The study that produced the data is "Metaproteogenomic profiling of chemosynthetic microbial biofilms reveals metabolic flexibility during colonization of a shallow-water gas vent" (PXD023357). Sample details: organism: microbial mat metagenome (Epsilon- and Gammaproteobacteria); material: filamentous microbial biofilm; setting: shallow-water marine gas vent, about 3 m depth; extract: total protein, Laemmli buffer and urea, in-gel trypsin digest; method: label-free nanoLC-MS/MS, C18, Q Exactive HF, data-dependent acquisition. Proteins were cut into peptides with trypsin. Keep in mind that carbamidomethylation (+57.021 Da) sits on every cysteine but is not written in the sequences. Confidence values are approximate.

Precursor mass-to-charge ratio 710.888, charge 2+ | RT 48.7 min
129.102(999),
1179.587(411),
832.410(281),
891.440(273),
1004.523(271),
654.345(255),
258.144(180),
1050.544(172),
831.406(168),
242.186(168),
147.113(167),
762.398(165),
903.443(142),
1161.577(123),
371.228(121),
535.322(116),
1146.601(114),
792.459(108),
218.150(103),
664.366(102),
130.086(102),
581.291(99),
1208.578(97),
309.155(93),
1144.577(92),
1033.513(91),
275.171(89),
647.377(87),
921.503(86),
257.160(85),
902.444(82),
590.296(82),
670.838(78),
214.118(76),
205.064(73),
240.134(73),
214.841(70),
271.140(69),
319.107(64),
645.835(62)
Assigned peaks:
mz,ion
129.102,y1-18
130.086,y1-17
147.113,y1
242.186,b2
257.160,y2-18
258.144,y2-17
275.171,y2
371.228,b3
535.322,y4
581.291,y9-18^2
590.296,y9^2
645.835,y10-17^2
654.345,y10^2
664.366,y5
792.459,y6
921.503,y7
1033.513,b8
1050.544,y8
1146.601,b9
1161.577,y9-18
1179.587,y9
Candidate sequences:
1. LKEEEKEFLQK [99%]
PTMs: none | Formula: C64H105N15O21 | Intensity explained: 61% | Bond coverage: 10 of 10 | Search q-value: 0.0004